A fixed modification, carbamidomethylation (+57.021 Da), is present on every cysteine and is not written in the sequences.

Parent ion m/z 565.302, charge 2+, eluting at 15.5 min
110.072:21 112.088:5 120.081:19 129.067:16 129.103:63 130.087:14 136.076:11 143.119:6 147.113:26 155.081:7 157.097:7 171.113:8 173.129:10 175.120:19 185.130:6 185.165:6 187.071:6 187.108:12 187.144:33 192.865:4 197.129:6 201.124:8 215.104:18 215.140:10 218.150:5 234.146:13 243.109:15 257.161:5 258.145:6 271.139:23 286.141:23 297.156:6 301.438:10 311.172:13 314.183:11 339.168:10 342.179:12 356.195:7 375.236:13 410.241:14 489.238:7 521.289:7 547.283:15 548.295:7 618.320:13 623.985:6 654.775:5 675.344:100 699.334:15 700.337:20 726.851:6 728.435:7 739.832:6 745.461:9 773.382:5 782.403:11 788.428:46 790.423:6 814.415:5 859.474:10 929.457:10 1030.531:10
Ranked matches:
1) VGNALGAGDTVR, probability 0.99
Modifications: none | Explained intensity: 44% | Cleavages seen: 9 of 11 | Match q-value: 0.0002 | Source protein: Multidrug and toxin extrusion protein (slc47a1, A0AB32TBQ0) | Residues: 332-343 | Precursor neutral mass: 1128.589 Da
Marked peaks:
110.072 21 ?
112.088 5 Imm-R-NH3
120.081 19 ?
129.067 16 ?
129.103 63 a2+
130.087 14 ?
136.076 11 ?
143.119 6 ?
147.113 26 ?
155.081 7 ?
157.097 7 b2+
171.113 8 ?
173.129 10 ?
175.120 19 y1+
185.130 6 ?
185.165 6 ?
187.071 6 ?
187.108 12 ?
187.144 33 ?
192.865 4 ?
197.129 6 ?
201.124 8 ?
215.104 18 ?
215.140 10 ?
218.150 5 ?
234.146 13 ?
243.109 15 GNA internal
257.161 5 y2-NH3+
258.145 6 ?
271.139 23 b3+
286.141 23 ?
297.156 6 ?
301.438 10 ?
311.172 13 ?
314.183 11 a4+
339.168 10 ?
342.179 12 b4+
356.195 7 GNAL internal
375.236 13 y3+
410.241 14 ?
489.238 7 ?
521.289 7 ?
547.283 15 y5+
548.295 7 ?
618.320 13 y6+
623.985 6 ?
654.775 5 ?
675.344 100 y7+
699.334 15 ?
700.337 20 ?
726.851 6 ?
728.435 7 ?
739.832 6 ?
745.461 9 ?
773.382 5 ?
782.403 11 ?
788.428 46 y8+
790.423 6 ?
814.415 5 ?
859.474 10 y9+
929.457 10 ?
1030.531 10 y11+

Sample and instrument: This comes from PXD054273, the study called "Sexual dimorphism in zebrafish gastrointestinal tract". The sample was taken from Danio rerio. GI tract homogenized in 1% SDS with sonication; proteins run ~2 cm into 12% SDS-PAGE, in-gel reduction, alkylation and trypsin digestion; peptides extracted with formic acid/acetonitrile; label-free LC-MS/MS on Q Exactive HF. Sample details: material: gastrointestinal tract. Peptides were produced with trypsin as the protease. For these measurements the instrument was Q Exactive HF and fragmentation was done by HCD.